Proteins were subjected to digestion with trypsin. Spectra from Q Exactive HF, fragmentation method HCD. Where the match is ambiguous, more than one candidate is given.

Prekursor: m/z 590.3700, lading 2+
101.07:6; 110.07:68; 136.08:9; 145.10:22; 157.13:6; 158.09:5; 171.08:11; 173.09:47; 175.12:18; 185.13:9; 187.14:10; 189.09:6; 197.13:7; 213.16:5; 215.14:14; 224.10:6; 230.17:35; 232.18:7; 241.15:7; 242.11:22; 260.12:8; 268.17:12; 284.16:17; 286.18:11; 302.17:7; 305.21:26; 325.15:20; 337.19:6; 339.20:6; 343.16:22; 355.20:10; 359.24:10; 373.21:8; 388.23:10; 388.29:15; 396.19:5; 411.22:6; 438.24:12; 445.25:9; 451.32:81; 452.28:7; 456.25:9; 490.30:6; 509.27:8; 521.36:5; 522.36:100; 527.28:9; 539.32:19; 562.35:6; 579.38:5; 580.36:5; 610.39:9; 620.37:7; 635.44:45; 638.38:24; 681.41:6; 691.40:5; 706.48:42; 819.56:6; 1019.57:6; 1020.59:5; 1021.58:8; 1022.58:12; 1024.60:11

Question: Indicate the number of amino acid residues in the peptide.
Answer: Its length is 9 residues.

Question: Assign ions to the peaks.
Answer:
mz,ion
451.32,y1
522.36,y2
635.44,y3
706.48,y4
819.56,y5
173.09,b2
260.12,b3
242.11,b3-H2O
343.16,b4-H2O
456.25,b5-H2O
527.28,b6-H2O
145.10,a2
157.13,internal LA-CO
171.08,internal ST-H2O
185.13,internal LA
187.14,internal TL-CO
189.09,internal ST
197.13,internal TL-H2O
215.14,internal TL
268.17,internal TLA-H2O
284.16,internal STL-H2O
286.18,internal TLA
302.17,internal STL
373.21,internal ASTL
305.21,cleaved tag

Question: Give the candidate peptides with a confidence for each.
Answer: TASTLAIAK[TMTpro], firm

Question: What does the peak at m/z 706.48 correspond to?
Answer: The peak at m/z 706.48 is y4: the last 4 residues (AIAK), charge 1+.

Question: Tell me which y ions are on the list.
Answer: y1, y2, y3, y4 and y5.